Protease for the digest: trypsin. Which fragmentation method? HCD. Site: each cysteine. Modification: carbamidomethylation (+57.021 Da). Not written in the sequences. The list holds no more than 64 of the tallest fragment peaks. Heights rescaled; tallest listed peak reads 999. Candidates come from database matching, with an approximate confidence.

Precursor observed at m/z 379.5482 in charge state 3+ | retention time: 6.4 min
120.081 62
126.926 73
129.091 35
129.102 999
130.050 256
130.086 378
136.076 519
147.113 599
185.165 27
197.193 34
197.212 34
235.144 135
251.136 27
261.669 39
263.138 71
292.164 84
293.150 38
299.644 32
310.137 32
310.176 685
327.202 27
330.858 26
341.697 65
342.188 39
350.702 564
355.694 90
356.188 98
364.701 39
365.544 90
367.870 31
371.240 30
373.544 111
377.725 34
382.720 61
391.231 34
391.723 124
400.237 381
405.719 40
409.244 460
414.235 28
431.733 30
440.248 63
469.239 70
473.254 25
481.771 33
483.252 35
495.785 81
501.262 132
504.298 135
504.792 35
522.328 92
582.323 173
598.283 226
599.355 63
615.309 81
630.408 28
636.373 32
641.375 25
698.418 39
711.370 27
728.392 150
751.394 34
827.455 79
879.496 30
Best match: [+42.0106]-SKKDNLVYK
Confidence: secure
Mods: acetylation on the N-terminus; Formula: C51H85N13O16; Mass error: -0.8 ppm; Matched intensity: 73%; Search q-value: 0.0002; Observed mass: 1135.623 Da; Order not fixed by the main ion series: none
Peak annotations:
147.113 → y1 +K
310.176 → y2 +Y
409.244 → y3 +V
522.328 → y4 +L
261.669 → y4++
636.373 → y5 +N
751.394 → y6 +D
879.496 → y7 +K
440.248 → y7++
504.298 → y8++ +K
130.050 → b1 +[+42.0106]-S
501.262 → b4 +KKD
251.136 → b4++
615.309 → b5 +N
728.392 → b6 +L
364.701 → b6++
827.455 → b7 +V
414.235 → b7++
129.102 → y1-H2O
130.086 → y1-NH3
292.164 → y2-H2O
293.150 → y2-NH3
391.231 → y3-H2O
431.733 → y7-NH3++
495.785 → y8-NH3++
483.252 → b4-H2O
598.283 → b5-NH3
299.644 → b5-NH3++
711.370 → b6-NH3
355.694 → b6-H2O++
356.188 → b6-NH3++
405.719 → b7-NH3++
373.544 → prec-H2O+++
235.144 → internal VY-CO
263.138 → internal VY
327.202 → internal NLV
136.076 → immonium Y